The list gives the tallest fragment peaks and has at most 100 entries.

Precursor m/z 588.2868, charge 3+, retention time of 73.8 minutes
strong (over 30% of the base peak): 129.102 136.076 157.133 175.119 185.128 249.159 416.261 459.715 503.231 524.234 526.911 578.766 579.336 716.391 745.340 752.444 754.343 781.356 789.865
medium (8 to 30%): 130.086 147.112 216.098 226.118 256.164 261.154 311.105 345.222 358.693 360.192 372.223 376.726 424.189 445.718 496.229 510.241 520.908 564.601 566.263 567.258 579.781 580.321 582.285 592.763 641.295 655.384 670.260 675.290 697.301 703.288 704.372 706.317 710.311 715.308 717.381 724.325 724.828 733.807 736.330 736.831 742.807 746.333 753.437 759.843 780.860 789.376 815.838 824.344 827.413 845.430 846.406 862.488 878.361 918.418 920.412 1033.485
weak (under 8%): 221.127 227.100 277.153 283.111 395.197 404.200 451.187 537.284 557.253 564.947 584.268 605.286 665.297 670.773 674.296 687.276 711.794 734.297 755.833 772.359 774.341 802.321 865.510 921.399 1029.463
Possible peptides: {"ALAPEIVGEEHYAVAR with a calcium ion in place of two protons (+37.947 Da) (unlocalised)": "90%"}
Protein: ATP synthase subunit beta (atpD, A0ABM5M1Y4)
Protein positions: 353-368
Taxon: Bacillus atrophaeus
Peak labels: 157.133 a2, 754.343 y13++, 185.128 b2, 789.865 y14++, 579.336 y5, 136.076 immonium Y, 503.231 y13+++, 416.261 y4, 745.340 y13-H2O++, 175.119 y1, 716.391 y6, 781.356 y14-NH3++, 526.911 y14+++, 780.860 y14-H2O++, 582.285 precursor-H2O+++, 827.413 y7-H2O, 592.763 b11++, 846.406 y15++, 256.164 b3, 358.693 y6++, 345.222 y3, 918.418 b9, 845.430 y7, 697.301 y12-NH3++, 789.376 b8, 674.296 b12++, 1029.463 b10-H2O, 665.297 b12-H2O++

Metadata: Sample species: Bacillus atrophaeus ATCC 9372. Sample details: strain: ATCC 9372; material: spores; extract: SDS-PAGE single band, trypsin digest. Protein digestion was performed with trypsin. Source instrument: Q Exactive HF.